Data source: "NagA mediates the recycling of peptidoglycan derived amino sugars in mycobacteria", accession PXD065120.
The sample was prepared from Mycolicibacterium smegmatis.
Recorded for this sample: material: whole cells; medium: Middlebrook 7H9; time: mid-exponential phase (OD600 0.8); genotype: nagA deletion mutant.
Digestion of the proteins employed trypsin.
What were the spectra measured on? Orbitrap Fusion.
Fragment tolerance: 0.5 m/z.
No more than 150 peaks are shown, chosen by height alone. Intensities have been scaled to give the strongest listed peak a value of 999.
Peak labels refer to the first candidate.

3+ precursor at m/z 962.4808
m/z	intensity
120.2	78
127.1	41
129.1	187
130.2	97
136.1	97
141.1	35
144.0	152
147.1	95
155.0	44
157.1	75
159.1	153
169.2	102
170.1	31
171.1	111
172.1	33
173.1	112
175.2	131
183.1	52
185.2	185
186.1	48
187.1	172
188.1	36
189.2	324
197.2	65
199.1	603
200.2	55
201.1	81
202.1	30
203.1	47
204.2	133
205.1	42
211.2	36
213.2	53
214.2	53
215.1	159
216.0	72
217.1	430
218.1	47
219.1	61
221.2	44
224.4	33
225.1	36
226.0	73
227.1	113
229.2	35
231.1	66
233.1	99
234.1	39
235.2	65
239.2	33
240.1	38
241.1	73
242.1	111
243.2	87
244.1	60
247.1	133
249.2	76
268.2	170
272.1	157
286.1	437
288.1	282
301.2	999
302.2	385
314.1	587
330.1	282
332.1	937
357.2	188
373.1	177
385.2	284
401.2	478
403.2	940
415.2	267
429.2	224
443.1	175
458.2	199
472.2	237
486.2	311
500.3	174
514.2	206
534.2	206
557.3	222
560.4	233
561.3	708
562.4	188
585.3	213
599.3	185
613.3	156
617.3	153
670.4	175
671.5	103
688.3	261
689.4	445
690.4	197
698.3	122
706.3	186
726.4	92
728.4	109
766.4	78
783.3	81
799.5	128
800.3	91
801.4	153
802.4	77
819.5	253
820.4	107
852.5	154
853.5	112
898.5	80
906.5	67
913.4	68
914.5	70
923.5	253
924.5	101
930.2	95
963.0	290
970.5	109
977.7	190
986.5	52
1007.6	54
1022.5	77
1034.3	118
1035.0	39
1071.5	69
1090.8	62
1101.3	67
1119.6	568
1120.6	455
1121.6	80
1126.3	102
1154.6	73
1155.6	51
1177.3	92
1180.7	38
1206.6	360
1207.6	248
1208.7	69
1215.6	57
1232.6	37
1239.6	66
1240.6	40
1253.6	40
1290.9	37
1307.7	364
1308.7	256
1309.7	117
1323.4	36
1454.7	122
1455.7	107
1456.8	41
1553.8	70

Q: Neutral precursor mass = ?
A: 2884.421 Da, obtained as 3 × (m/z − 1.00728).

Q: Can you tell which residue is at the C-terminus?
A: Lysine, symbol K.

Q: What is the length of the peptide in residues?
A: 27 amino acid residues.

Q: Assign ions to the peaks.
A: y(3) at 301.2, b(4) at 403.2, b(3) at 332.1, y(5) at 561.3, b(2)-H2O at 199.1, b(3)-H2O at 314.1, y(10) at 1119.6, y(10) iso1 at 1120.6, y(6) at 689.4, b(2) at 217.1, y(12) at 1307.7, y(11) at 1206.6, a(2) at 189.2, b(4)-H2O at 385.2, b(7)-H2O at 688.3, y(12) iso1 at 1308.7, y(8) at 923.5, b(8) at 819.5, y(11) iso1 at 1207.6, y(10)++ at 560.4, b(5) at 534.2, y(6) iso1 at 690.4, y(18)++ at 977.7, y(5) iso1 at 562.4, y(1)-H2O at 129.1, b(7) at 706.3, y(2)-NH3 at 187.1, y(7) at 852.5, b(6)-H2O or b(12)++ at 617.3, b(8)-H2O at 801.4, y(2) at 204.2, y(13) at 1454.7, y(19)++ at 1034.3, b(8) iso1 at 820.4, y(13) iso1 at 1455.7, y(21)++ at 1126.3, y(8) iso1 at 924.5, Y immonium at 136.1, y(1) at 147.1, F immonium at 120.2, b(8)-H2O iso1 at 802.4, y(9) at 1022.5, b(9)-H2O at 914.5, y(14) at 1553.8, y(8)-NH3 at 906.5

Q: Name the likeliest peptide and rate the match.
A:
  DTDAMTALLADDVVFTSPVAYKPYPGK (high)

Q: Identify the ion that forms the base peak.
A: The annotation at m/z 301.2 is y(3), which stands for the last 3 residues (PGK), charge 1+.

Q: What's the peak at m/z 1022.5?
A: Ion y(9) is the peak at m/z 1022.5: the last 9 residues (VAYKPYPGK), charge 1+.